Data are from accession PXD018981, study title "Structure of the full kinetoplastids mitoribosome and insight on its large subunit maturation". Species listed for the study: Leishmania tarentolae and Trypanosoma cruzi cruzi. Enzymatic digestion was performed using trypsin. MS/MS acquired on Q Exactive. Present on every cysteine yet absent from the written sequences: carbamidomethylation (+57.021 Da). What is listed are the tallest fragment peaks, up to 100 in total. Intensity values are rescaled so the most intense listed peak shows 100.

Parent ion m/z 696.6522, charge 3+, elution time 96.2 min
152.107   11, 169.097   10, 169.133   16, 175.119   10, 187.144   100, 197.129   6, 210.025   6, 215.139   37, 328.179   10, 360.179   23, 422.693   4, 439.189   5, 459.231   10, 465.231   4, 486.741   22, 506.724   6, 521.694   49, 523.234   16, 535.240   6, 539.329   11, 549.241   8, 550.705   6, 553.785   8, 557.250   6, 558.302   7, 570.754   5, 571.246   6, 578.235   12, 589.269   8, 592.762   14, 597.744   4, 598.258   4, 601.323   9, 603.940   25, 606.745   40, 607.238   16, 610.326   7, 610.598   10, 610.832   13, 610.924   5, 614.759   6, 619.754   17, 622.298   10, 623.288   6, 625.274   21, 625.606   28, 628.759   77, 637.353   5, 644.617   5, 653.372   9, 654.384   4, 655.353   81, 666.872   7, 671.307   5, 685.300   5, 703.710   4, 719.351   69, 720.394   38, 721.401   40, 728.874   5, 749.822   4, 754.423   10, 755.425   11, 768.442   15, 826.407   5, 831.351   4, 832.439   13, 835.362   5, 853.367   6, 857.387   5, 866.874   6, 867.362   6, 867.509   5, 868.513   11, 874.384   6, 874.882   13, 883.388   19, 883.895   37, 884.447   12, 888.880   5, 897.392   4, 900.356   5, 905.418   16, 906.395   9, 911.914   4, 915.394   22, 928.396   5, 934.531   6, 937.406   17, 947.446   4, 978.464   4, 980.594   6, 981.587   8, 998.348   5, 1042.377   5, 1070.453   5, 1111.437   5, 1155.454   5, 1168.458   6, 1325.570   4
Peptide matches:
1) LTPAVNENYTDIPVSNM[+15.9949]R, carrying a calcium ion in place of two protons (+37.947 Da) at an undetermined site - strong
Ion assignments:
175.119  y1
523.234  y4
622.298  y5
719.351  y6
360.179  y6 2+
832.439  y7
853.367  y14 2+
888.880  y15 2+
937.406  y16 2+
625.274  y16 3+
215.139  b2
459.231  y4-CH4SO
558.302  y5-CH4SO
655.353  y6-CH4SO
328.179  y6-CH4SO 2+
465.231  y8-H2O 2+
928.396  y16-H2O 2+
197.129  b2-H2O
187.144  a2
625.606  y16 3+ isotope